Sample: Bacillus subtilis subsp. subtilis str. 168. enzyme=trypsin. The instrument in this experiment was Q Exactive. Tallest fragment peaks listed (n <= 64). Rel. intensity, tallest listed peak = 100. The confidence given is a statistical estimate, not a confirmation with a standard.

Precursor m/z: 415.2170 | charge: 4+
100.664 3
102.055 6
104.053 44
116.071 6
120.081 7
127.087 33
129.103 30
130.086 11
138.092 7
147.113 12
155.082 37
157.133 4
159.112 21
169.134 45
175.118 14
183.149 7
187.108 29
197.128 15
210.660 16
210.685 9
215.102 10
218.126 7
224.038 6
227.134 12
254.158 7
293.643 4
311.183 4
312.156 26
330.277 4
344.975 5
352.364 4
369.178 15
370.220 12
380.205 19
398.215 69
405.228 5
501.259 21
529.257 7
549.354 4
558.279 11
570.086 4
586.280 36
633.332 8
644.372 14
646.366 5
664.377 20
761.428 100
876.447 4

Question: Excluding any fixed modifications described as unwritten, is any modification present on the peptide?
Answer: Yes, list deamidation on N11.

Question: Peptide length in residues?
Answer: 15 residues long.

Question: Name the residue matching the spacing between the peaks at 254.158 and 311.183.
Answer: The spacing comes out at 57.025. That corresponds to glycine (G), residue mass 57.021.

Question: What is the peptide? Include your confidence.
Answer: RPGSMGPVDPN[Deamidated]RVFK [high]

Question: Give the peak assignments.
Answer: [(147.113, "y1"), (197.128, "y3^2"), (549.354, "y4"), (664.377, "y5"), (761.428, "y6"), (876.447, "y7"), (501.259, "y14^3"), (254.158, "b2"), (311.183, "b3"), (398.215, "b4"), (529.257, "b5"), (586.280, "b6"), (293.643, "b6^2"), (129.103, "y1-H2O"), (130.086, "y1-NH3"), (380.205, "b4-H2O"), (370.220, "a4"), (558.279, "a6"), (127.087, "internal PG-CO"), (155.082, "internal PG"), (187.108, "internal VD-CO"), (215.102, "internal VD"), (312.156, "internal PVD"), (369.178, "internal GPVD"), (104.053, "Imm-M"), (120.081, "Imm-F")]

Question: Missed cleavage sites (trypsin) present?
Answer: missed=1; after R12.

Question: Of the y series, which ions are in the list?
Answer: y1, y3, y4, y5, y6, y7 and y14.

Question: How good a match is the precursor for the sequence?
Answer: Calc. m/z 415.2174, error -1.0 ppm.

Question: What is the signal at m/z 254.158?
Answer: It is b2 at m/z 254.158: the first 2 residues (RP), charge 1+.